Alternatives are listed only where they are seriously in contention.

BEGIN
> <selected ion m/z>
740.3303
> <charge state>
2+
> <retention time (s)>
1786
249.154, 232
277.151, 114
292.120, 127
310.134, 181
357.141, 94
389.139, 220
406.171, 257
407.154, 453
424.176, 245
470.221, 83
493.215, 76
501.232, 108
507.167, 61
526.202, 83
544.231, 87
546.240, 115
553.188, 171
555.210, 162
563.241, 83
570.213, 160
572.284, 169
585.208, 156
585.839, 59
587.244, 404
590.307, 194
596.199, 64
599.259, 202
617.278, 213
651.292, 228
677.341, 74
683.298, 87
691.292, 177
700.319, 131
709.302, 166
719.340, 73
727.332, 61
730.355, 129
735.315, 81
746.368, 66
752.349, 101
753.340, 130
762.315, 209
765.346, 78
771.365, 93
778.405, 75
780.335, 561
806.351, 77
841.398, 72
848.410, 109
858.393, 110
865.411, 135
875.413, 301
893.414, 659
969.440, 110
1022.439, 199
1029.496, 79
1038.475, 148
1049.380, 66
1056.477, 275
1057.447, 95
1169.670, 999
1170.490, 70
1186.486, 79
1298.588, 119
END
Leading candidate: YLESSEALYNQY, 0.99
Modifications: none; Molecular formula: C67H94N14O24; Theoretical neutral mass: 1478.6565 Da; Precursor error: -7.1 ppm; Explained intensity: 51%; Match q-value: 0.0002; Protein: KIF-binding protein (KIFBP, Q96EK5); Precursor neutral mass: 1478.646 Da; Stretches of unproven order: Y1-L2, E3-S4, S5-E6
Fragment ions: a2 249.154; b2 277.151; y2 310.134; y3-H2O 406.171; y3-NH3 407.154; y3 424.176; b4 493.215; y4-NH3 570.213; y4 587.244; y5-NH3 683.298; b6-H2O 691.292; y5 700.319; b6 709.302; b7-H2O 762.315; y6 771.365; b7 780.335; a8 865.411; b8-H2O 875.413; b8 893.414; y8-H2O 969.440; b9-H2O 1038.475; b9 1056.477; y9-NH3 1057.447; b10 1170.490; y10-NH3 1186.486; b11 1298.588

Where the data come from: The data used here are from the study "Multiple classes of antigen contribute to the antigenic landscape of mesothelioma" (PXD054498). Biological source: Homo sapiens. Was there a digestion step? No, the peptides were measured without protease treatment. Spectrometer: Bruker Daltonics timsTOF series.